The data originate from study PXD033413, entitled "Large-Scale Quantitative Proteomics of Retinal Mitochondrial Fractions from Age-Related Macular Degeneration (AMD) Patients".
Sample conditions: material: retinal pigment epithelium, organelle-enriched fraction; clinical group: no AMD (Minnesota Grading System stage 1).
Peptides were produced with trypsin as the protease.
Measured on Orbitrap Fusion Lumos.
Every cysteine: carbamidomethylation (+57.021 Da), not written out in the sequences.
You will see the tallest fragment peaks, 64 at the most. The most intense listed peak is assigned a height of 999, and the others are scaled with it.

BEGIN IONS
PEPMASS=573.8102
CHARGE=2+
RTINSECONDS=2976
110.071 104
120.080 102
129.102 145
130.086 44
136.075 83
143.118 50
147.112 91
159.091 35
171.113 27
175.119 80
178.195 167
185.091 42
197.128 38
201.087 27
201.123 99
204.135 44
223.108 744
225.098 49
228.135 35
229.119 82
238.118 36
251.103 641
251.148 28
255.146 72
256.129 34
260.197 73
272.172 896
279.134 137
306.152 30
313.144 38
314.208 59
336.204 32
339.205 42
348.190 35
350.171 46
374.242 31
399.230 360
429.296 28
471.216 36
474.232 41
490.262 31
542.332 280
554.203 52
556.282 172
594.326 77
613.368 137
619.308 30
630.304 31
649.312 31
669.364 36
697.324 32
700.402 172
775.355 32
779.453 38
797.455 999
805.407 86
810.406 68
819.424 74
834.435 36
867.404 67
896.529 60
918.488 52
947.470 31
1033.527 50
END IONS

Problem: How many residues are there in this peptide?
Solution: It has 12 residues.

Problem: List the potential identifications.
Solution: SYVPSAPAGLGK
Match confidence: 0.99

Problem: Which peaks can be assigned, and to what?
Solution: y1-H2O at 129.102; y1-NH3 at 130.086; imm Y at 136.075; int. GL-CO at 143.118; y1 at 147.112; int. GL at 171.113; int. PS at 185.091; int. VP at 197.128; y2 at 204.135; a2 at 223.108; int. GLG at 228.135; int. PSA-H2O at 238.118; b2 at 251.103; int. PSA at 256.129; int. PAGL at 339.205; b3 at 350.171; y4 at 374.242; y9++ at 399.230; y6 at 542.332; y7 at 613.368; y8 at 700.402; y9 at 797.455; y10 at 896.529

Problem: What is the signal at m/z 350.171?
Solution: m/z 350.171: b3, the first 3 residues (SYV), charge 1+.

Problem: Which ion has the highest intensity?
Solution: The peak at m/z 797.455 comes from y9, that is, the last 9 residues (PSAPAGLGK), charge 1+.

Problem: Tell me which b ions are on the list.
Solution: b2 and b3.